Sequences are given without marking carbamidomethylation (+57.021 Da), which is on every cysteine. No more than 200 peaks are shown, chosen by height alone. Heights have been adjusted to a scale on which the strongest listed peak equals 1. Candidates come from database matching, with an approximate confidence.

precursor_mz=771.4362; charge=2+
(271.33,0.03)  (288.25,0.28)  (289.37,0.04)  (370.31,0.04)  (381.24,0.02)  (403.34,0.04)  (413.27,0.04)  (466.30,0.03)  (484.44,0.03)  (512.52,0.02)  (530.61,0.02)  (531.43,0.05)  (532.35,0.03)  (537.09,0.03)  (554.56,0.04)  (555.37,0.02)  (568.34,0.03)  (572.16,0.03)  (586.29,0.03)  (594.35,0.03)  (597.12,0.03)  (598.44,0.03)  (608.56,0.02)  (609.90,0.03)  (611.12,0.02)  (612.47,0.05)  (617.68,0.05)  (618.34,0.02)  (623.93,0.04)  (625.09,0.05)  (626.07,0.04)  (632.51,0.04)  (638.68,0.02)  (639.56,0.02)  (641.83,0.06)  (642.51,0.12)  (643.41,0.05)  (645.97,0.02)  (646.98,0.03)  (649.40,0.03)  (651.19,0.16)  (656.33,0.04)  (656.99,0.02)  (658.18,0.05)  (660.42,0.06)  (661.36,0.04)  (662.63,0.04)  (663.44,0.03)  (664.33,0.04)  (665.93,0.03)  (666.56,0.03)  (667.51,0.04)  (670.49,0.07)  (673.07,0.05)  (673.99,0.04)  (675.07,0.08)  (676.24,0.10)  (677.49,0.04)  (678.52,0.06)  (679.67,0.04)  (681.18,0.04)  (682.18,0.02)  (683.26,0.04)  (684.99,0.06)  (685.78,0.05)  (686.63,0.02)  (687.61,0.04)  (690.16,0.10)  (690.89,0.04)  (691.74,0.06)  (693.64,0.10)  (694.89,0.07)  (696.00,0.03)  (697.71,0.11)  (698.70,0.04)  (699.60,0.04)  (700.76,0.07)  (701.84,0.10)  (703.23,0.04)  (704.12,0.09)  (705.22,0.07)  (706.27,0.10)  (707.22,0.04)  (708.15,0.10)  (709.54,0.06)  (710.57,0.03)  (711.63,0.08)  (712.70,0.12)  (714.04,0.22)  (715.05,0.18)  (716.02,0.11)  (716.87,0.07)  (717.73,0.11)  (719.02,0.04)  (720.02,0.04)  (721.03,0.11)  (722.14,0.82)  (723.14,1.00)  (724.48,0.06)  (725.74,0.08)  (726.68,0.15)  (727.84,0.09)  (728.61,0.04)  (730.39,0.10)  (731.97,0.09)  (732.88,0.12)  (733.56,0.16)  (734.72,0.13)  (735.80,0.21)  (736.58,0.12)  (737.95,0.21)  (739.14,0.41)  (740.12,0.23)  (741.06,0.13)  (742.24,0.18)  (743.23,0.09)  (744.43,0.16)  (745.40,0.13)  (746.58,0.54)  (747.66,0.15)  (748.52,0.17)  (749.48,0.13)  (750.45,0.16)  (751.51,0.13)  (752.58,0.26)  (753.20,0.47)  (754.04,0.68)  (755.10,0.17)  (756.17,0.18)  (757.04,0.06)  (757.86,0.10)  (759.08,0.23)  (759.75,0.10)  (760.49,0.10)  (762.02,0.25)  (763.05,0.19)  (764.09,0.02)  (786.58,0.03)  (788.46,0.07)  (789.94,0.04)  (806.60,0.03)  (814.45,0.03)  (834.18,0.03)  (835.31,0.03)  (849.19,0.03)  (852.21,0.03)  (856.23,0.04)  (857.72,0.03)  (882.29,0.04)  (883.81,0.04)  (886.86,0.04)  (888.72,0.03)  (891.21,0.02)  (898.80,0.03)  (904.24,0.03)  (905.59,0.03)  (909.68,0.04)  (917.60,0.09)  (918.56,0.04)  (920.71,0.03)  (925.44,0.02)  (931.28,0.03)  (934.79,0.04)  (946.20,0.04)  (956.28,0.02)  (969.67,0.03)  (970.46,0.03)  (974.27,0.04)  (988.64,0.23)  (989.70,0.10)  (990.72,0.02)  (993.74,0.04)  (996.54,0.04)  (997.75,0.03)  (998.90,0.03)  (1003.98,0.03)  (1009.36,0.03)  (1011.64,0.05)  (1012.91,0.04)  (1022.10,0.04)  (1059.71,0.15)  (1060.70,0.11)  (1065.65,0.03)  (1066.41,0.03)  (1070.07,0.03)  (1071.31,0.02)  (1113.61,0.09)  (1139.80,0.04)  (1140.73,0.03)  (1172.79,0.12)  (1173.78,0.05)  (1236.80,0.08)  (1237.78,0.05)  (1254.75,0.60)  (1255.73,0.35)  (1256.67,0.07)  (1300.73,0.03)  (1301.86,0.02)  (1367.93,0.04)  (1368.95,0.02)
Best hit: LKQLAAEQEKDIR
Conf.: firm, 99%
Close rivals: -
Modifications: none | Theoretical neutral mass: 1540.8573 Da | Mass error: +0.4 ppm | Explained intensity: 15% | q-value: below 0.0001 | Taxon: Rattus norvegicus | Measured neutral mass: 1540.858 Da | Order taken from the database: L1-K2, I12-R13
Annotation: 288.25: y2+, 403.34: y3+, 531.43: y4+, 660.42: y5+, 788.46: y6+, 917.60: y7+, 988.64: y8+, 1059.71: y9+, 1172.79: y10+, 1300.73: y11+, 651.19: y11++, 370.31: b3+, 1011.64: b9+, 1254.75: b11+, 466.30: b4-NH3+, 918.56: y7+ 13C, 989.70: y8+ 13C, 1060.70: y9+ 13C, 1173.78: y10+ 13C, 1255.73: b11+ 13C, 1301.86: y11+ 13C

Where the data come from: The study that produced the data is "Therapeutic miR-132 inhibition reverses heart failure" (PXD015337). Derived from Rattus norvegicus. Sample details: material: neonatal rat cardiomyocytes, membrane protein fraction. The enzyme used for digestion was trypsin. The instrument used was Orbitrap Fusion Lumos. Fragment masses are of low resolution, good to about 0.5 m/z.